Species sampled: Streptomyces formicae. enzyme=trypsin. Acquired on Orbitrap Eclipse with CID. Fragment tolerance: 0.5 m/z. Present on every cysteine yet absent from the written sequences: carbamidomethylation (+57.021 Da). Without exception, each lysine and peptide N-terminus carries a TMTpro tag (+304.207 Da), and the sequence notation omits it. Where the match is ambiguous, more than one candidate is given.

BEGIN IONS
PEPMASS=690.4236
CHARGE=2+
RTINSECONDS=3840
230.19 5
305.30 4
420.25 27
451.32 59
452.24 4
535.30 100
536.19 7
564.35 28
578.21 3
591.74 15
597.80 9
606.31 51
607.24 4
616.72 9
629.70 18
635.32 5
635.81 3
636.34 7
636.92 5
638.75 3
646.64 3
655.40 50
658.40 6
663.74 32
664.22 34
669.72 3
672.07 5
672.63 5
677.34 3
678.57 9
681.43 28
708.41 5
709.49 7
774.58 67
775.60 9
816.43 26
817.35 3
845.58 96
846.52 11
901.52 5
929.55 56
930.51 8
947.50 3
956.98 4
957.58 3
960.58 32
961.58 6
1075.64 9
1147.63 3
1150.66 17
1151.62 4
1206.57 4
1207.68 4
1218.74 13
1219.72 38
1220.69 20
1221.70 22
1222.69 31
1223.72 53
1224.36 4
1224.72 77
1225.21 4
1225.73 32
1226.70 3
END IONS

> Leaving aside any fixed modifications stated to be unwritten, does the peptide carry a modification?
No modification to report.

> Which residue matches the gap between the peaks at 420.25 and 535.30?
Spacing 115.05 -> aspartate (D), residue mass 115.03.

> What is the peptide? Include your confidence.
#1 DDAPLIK 99%

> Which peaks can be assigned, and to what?
535.30 → b2+
845.58 → y5+
774.58 → y4+
451.32 → y1+
929.55 → b6+
606.31 → b3+
960.58 → y6+
564.35 → y2+
681.43 → precursor-H2O++
420.25 → b1+
816.43 → b5+
846.52 → y5+ M+1
775.60 → y4+ M+1
930.51 → b6+ M+1
536.19 → b2+ M+1
961.58 → y6+ M+1
901.52 → a6+
452.24 → y1+ M+1
607.24 → b3+ M+1
817.35 → b5+ M+1

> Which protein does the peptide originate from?
N-acetylmuramoyl-L-alanine amidase (KY5_7686c, A0A291QMJ0), residues 493 to 499.

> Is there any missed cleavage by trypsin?
Missed cleavages: none.